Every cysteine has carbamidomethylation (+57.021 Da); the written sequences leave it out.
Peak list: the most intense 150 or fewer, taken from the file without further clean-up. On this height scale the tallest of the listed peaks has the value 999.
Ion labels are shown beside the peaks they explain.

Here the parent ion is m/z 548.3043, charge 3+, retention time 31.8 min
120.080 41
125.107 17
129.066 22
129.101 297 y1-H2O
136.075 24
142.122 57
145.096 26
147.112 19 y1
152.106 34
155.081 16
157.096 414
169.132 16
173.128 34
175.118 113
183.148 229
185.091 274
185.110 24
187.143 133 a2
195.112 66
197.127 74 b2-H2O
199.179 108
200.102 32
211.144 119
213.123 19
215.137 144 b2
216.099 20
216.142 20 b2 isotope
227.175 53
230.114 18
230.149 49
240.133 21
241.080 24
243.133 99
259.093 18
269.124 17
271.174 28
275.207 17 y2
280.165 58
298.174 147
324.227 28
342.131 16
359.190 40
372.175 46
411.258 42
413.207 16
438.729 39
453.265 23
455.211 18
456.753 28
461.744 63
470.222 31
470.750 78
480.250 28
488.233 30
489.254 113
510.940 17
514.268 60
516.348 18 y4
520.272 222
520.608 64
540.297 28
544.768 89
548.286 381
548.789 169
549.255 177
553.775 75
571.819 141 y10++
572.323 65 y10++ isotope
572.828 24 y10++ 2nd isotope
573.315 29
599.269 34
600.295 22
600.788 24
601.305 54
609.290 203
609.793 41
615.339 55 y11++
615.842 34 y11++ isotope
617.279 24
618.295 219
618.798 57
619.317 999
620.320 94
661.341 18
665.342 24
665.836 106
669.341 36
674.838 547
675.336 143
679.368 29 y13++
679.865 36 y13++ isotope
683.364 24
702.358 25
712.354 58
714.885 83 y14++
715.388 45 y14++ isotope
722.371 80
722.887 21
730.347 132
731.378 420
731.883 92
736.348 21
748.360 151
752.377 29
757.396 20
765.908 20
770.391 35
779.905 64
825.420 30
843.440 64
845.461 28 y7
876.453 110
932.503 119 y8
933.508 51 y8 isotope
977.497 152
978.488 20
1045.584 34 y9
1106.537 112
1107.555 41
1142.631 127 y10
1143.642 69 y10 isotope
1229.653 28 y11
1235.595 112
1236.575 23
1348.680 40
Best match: LTAGASPISDVDLQKK
Match confidence: 0.90
Elemental formula: C71H123N19O25
Calculated monoisotopic mass: 1641.8938 Da
Error: -1.6 ppm
Intensity explained: 16%
Bond coverage: 10 of 15
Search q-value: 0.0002
Neutral mass: 1641.891 Da

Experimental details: Sample organism: Caenorhabditis elegans. Experimental condition: material: embryos; treatment: heat stress (26 °C); extract: GFP-Trap immunoprecipitation. The digesting enzyme was trypsin. MS/MS on Orbitrap Exploris 480, fragmentation by HCD.